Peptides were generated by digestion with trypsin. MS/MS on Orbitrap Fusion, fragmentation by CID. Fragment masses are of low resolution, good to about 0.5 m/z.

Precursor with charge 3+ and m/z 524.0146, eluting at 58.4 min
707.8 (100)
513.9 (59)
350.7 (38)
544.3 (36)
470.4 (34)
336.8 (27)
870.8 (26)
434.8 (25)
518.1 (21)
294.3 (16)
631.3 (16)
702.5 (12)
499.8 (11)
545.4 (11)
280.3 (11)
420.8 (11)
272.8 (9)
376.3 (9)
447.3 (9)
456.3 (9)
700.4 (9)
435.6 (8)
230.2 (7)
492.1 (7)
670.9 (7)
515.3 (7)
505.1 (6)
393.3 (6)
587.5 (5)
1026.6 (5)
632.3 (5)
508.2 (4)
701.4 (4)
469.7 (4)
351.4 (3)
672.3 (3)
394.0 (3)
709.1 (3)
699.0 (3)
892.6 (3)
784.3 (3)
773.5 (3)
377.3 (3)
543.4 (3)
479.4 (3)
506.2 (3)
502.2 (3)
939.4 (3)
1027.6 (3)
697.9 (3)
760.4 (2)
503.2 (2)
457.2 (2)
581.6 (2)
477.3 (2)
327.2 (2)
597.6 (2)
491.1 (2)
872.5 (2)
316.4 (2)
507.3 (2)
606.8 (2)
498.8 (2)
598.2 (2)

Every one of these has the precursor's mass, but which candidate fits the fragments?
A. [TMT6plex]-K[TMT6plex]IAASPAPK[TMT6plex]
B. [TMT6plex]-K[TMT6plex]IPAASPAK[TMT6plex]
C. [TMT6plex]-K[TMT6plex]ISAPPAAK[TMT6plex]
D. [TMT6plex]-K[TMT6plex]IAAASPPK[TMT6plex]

B
Tally of matched b and y ions: 13 for A, 22 for B, 12 for C and 10 for D.

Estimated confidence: 0.99
Identified fragments: y1+ at 376.3, y2+ at 447.3, y3+ at 544.3, y3++ at 272.8, y4+ at 631.3, y5+ at 702.5, y6+ at 773.5, b1+ at 587.5, b1++ at 294.3, b2+ at 700.4, b2++ at 350.7, b4++ at 434.8, b5++ at 470.4, b6+ at 1026.6, b6++ at 513.9, p-H2O+++ at 518.1, y1+ isotope at 377.3, y3+ isotope at 545.4, y4+ isotope at 632.3, b2+ isotope at 701.4, b6+ isotope at 1027.6